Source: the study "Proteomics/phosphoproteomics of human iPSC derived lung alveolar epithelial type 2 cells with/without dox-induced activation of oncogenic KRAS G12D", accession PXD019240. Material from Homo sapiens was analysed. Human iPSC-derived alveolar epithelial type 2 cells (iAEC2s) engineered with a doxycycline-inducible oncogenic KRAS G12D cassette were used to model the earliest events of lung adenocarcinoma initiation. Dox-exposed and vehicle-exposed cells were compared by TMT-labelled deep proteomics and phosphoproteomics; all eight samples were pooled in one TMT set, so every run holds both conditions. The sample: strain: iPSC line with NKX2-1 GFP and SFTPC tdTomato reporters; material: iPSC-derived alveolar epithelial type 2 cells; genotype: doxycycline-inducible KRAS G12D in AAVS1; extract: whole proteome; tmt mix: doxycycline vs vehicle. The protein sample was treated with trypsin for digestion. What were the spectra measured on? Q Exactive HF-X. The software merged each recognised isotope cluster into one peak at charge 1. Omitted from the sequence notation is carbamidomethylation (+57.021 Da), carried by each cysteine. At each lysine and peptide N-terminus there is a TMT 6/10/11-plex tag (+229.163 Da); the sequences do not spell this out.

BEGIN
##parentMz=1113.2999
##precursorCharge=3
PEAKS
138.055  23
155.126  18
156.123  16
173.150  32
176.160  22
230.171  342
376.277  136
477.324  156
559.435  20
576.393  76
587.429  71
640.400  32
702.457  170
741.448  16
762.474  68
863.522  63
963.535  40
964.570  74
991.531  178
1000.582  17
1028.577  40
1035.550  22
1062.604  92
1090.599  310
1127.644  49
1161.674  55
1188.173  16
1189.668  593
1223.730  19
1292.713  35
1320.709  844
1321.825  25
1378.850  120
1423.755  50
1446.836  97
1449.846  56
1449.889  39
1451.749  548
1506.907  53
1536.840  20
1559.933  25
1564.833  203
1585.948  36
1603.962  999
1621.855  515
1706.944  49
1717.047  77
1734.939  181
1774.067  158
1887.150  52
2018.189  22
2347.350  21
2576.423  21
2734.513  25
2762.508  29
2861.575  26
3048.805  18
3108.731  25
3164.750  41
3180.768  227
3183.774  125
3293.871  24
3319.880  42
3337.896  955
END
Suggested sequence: KDCEVVMMIGLPGAGKTTWVTK (99%)
Modifications: only the fixed ones | Formula: C138[13C]16H257N31[15N]4O39S3 | Theoretical neutral mass: 3336.8783 Da | Intensity explained: 89% | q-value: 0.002 | Species: Homo sapiens | Order not fixed by the main ion series: C3-E4
Fragment matches: cleaved tag at 230.171, y(1) at 376.277, y(2) at 477.324, a(1) at 559.435, y(3) at 576.393, b(1) at 587.429, int PGAGK at 640.400, b(2) at 702.457, int PGAGKT at 741.448, y(4) at 762.474, y(5) at 863.522, a(4) at 963.535, y(6) at 964.570, b(4) at 991.531, a(5) at 1062.604, b(5) at 1090.599, a(6) at 1161.674, b(6) at 1189.668, a(7) at 1292.713, b(7) at 1320.709, y(7) at 1321.825, y(8) at 1378.850, a(8) at 1423.755, y(9) at 1449.889, b(8) at 1451.749, y(10) at 1506.907, a(9) at 1536.840, b(9) at 1564.833, y(11)-H2O at 1585.948, y(11) at 1603.962, b(10) at 1621.855, a(11) at 1706.944, y(12) at 1717.047, b(11) at 1734.939, y(13) at 1774.067, y(14) at 1887.150, y(15) at 2018.189, y(18) at 2347.350, b(18) at 2576.423, a(19) at 2734.513, b(19) at 2762.508, b(20) at 2861.575, p at 3337.896